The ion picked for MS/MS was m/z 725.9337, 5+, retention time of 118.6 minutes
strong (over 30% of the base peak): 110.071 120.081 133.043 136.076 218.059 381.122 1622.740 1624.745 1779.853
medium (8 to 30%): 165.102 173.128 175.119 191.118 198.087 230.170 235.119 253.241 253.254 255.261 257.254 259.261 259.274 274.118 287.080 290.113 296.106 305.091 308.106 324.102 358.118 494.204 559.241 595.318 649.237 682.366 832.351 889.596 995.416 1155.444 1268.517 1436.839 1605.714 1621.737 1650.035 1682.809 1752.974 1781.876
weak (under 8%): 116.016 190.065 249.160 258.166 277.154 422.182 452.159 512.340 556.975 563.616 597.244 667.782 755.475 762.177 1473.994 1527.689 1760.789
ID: FC(cam)GSAGC(cam)SLYGC(cam)YLLHPGK(tmt)IC(cam)YC(cam)LHC(cam)SR
Posterior probability: 0.90
Close rivals: -
Mods: carbamidomethylation on C2, carbamidomethylation on C7, carbamidomethylation on C12, a TMT 6/10/11-plex tag on K19, carbamidomethylation on C21, carbamidomethylation on C23 and carbamidomethylation on C26; Theoretical neutral mass: 3624.6218 Da; Precursor mass error: +2.8 ppm; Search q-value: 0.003; Precursor neutral mass: 3624.632 Da; Order not fixed by the main ion series: F1-C2, G3-S4, A5-H16, G18-K19, C23-L24, C26-S27
Interpreted peaks: 136.076 is Imm-Y; 1779.853 is y12; 120.081 is Imm-F; 110.071 is Imm-H; 381.122 is YGC(cam) internal; 133.043 is Imm-C(cam); 1622.740 is y25-NH3^2; 230.170 is whole tag; 175.119 is y1; 308.106 is b2; 1268.517 is y9; 305.091 is C(cam)GS internal; 1682.809 is y11; 559.241 is y4; 287.080 is C(cam)GS-H2O internal; 995.416 is y7; 832.351 is y6; 494.204 is LYGC(cam) internal; 1155.444 is y8; 452.159 is b4; 422.182 is y3; 512.340 is PGK(tmt) internal

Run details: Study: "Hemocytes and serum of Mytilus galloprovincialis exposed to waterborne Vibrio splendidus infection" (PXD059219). The material is from Mytilus galloprovincialis. Experimental condition: run type: fraction series; material: hemocytes; tmt mix: 5 control and 5 Vibrio splendidus infected pools; fraction: high pH fraction 8. Protein digestion was performed with trypsin. Instrument of acquisition: LTQ Orbitrap Elite.